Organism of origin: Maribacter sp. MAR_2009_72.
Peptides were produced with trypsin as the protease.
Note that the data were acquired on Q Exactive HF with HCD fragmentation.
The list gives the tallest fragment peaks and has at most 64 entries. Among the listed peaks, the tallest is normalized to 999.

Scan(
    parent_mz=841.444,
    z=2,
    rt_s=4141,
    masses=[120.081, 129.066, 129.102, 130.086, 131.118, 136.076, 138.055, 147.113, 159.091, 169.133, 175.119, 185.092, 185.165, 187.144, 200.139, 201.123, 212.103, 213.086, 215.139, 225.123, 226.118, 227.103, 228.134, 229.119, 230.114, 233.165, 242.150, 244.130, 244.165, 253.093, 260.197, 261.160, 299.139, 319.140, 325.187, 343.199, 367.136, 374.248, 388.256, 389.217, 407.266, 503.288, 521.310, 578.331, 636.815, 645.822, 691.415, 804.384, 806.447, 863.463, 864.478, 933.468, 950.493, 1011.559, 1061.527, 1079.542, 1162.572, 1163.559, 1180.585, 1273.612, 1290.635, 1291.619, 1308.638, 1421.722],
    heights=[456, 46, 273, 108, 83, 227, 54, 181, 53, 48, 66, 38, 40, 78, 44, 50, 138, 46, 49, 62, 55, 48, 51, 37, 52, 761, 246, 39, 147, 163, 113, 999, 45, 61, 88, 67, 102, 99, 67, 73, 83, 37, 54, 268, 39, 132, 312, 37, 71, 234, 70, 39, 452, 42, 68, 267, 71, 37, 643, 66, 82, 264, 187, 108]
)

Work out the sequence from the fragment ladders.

The precursor at m/z 841.444, charge 2+, has a neutral mass of 1680.873 Da.

Beginning at water plus a proton (19.018), read the y ions from the C-terminus:
y1 147.113: +128.095 = K
y2 260.197: +113.084 = L/I
y3 407.266: +147.069 = F
y4 521.310: +114.044 = N
y5 578.331: +57.021 = G
y6 691.415: +113.084 = L/I
y7 806.447: +115.032 = D
y8 863.463: +57.016 = G
y9 950.493: +87.030 = S
y10 1079.542: +129.049 = E
y11 1180.585: +101.043 = T
y12 1308.638: +128.053 = Q
y13 1421.722: +113.084 = L/I
Gap from the last y ion to MH+: 260.16 = a mass that would fit F + L/I

b ions read from the N-terminal end; the starting point is a proton (1.007):
b2 261.160: +260.153 = a mass that would fit F + L/I
b3 374.248: +113.088 = L/I

Combined: [gap 260.153]LQTESGDLGNFLK. These steps give only the mass of each gap. I and L are not distinguished.

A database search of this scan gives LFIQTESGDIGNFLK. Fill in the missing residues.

- LF: calculated 260.152, observed 260.153
The whole peptide comes to 1680.872 Da, against 1680.873 measured.

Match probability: 99%
Annotation: y1 147.11, y2 260.20, y3 407.27, y4 521.31, y5 578.33, y6 691.42, y7 806.45, y8 863.46, y9 950.49, y10 1079.54, y11 1180.59, y12 1308.64, y13 1421.72, b2 261.16, b3 374.25, y1-H2O 129.10, y1-NH3 130.09, y9-NH3 933.47, y10-H2O 1061.53, y11-H2O 1162.57, y11-NH3 1163.56, y12-H2O 1290.64, y12-NH3 1291.62, y12-H2O^2 645.82, a2 233.17, internal-DI-CO 201.12, internal-QT-H2O 212.10, internal-DI 229.12, internal-QT 230.11, internal-IQ 242.15, internal-GNF 319.14, internal-IQT-H2O 325.19, internal-IQT 343.20, internal-FIQ 389.22, immonium F 120.08